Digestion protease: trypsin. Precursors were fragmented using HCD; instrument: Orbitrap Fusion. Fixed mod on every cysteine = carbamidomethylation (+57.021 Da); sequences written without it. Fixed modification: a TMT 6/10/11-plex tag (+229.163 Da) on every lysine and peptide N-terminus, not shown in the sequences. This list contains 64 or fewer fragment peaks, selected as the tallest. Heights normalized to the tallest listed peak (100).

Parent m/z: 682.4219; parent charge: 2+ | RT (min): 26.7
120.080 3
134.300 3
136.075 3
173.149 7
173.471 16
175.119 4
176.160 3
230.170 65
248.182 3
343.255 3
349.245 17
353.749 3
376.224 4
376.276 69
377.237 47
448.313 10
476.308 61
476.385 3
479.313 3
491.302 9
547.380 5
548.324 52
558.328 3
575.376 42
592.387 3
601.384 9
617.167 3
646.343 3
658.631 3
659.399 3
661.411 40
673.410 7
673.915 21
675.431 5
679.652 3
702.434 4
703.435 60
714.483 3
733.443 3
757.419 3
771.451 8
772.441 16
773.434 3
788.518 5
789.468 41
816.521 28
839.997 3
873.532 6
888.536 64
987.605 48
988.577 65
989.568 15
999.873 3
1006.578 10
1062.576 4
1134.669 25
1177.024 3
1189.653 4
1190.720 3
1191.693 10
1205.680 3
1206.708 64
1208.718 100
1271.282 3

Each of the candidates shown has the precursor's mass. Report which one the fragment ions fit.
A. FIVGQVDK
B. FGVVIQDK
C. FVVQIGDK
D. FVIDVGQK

C, peptide FVVQIGDK.

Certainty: secure, 99%
Identified fragments: 376.276 [y(1)]; 491.302 [y(2)]; 548.324 [y(3)]; 661.411 [y(4)]; 789.468 [y(5)]; 888.536 [y(6)]; 987.605 [y(7)]; 377.237 [b(1)]; 476.308 [b(2)]; 575.376 [b(3)]; 703.435 [b(4)]; 816.521 [b(5)]; 988.577 [b(7)]; 771.451 [y(5)-H2O]; 772.441 [y(5)-NH3]; 349.245 [a(1)]; 448.313 [a(2)]; 547.380 [a(3)]; 673.410 [p-H2O(2+)]; 673.915 [p-NH3(2+)]; 120.080 [immonium F]; 230.170 [tag ion]